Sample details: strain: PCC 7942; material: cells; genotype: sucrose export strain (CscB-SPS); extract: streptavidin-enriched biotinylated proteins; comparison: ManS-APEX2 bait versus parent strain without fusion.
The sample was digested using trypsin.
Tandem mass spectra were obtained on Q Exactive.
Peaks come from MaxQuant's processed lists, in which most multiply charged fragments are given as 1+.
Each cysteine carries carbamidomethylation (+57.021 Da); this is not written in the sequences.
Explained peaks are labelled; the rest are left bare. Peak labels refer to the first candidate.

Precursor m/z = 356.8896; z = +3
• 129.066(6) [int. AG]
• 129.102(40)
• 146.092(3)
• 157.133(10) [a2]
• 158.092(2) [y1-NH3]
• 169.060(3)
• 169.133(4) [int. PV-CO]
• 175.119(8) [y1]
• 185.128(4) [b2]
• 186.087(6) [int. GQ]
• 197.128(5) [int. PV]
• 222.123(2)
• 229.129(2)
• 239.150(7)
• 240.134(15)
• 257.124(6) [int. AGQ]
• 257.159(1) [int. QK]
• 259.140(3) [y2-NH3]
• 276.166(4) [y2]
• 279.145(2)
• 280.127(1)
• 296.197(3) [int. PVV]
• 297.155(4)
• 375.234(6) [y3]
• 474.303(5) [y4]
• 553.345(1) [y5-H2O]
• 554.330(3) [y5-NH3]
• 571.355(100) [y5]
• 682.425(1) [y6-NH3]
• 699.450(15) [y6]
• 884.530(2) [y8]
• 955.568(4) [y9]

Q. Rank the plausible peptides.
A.
1. IAGQKPVVTR | 0.99

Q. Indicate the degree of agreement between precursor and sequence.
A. The mass error is +1.7 ppm, as the calculated m/z is 356.8890.

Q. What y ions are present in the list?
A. y1, y2, y3, y4, y5, y6, y8 and y9.

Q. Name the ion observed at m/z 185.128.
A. That's b2 at m/z 185.128, in other words the first 2 residues (IA), charge 1+.

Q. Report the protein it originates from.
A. Large ribosomal subunit protein uL5 (rplE, Q31L19), residues 59 to 68.